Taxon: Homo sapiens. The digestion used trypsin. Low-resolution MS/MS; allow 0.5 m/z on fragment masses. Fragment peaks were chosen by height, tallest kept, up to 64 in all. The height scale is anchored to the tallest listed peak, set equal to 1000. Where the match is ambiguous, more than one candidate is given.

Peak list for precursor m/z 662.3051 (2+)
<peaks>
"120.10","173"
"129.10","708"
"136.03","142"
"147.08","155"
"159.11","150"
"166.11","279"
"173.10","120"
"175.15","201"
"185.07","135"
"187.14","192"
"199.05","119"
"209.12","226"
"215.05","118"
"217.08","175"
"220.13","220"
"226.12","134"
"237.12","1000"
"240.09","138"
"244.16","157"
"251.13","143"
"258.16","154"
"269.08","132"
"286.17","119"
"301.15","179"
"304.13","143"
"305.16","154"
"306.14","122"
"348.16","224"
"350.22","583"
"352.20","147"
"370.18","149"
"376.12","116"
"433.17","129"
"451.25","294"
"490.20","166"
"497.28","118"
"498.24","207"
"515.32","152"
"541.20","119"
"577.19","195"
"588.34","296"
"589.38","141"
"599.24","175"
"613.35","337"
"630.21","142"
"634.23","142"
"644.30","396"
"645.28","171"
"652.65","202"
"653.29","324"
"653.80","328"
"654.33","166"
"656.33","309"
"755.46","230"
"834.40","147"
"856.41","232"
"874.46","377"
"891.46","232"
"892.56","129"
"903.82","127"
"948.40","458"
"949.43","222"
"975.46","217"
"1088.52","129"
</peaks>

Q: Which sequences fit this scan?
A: GGGGFGGGSLSGGGGSR
P(correct): 0.99

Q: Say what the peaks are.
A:
120.10,F immonium
175.15,y_1
244.16,y_2-H2O
301.15,y_3-H2O
348.16,a_5
376.12,b_5 or y_4
433.17,b_6 or y_5
490.20,y_6 or b_7
577.19,y_7
634.23,b_9
653.29,parent-H2O²⁺
834.40,y_10 or b_11
891.46,y_11
892.56,y_11 M+1
948.40,y_12 or b_13

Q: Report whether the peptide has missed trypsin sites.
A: None.

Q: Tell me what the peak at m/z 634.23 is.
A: Ion: b_9. m/z: 634.23. Corresponds to the first 9 residues (GGGGFGGGS), charge 1+.